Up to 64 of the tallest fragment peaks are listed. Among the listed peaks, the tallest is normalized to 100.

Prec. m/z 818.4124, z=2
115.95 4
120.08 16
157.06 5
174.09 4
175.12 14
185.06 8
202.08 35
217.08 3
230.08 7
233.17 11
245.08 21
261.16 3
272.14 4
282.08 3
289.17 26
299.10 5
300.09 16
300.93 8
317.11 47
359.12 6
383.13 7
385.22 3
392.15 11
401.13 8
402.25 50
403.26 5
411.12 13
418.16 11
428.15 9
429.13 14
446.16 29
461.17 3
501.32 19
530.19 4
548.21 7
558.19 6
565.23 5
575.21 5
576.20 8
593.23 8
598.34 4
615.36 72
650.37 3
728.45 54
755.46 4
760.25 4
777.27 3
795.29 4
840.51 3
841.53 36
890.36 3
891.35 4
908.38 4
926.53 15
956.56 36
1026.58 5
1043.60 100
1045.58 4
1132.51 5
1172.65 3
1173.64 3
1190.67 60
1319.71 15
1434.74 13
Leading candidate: SNDEFSDLINVLNR
Assignment confidence: confident, 99%
Modified residues: none
Elemental formula: C69H110N20O26
Matched intensity: 86%
Species: Leuconostoc gelidum
Peak labels: 120.08 [F immonium]; 174.09 [a2]; 175.12 [y1]; 185.06 [b2-17]; 202.08 [b2]; 217.08 [internal-DE-28]; 230.08 [internal-ND]; 245.08 [internal-DE]; 272.14 [y2-17]; 289.17 [y2]; 299.10 [b3-18]; 300.09 [b3-17]; 317.11 [b3]; 359.12 [internal-NDE]; 385.22 [y3-17]; 392.15 [internal-DEF]; 402.25 [y3]; 418.16 [a4]; 428.15 [b4-18]; 429.13 [b4-17]; 446.16 [b4]; 501.32 [y4]; 565.23 [a5]; 575.21 [b5-18]; 576.20 [b5-17]; 593.23 [b5]; 598.34 [y5-17]; 615.36 [y5]; 728.45 [y6]; 777.27 [b7-18]; 795.29 [b7]; 841.53 [y7]; 890.36 [b8-18]; 891.35 [b8-17]; 908.38 [b8]; 956.56 [y8]; 1043.60 [y9]; 1172.65 [y10-18]; 1173.64 [y10-17]; 1190.67 [y10]; 1319.71 [y11]; 1434.74 [y12]

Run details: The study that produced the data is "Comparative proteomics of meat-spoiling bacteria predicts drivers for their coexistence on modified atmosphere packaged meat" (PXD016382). The sample: material: bacterial cells; medium: meat simulation medium; time: exponential growth phase. Digested with trypsin. Acquired on Q Exactive HF-X with HCD.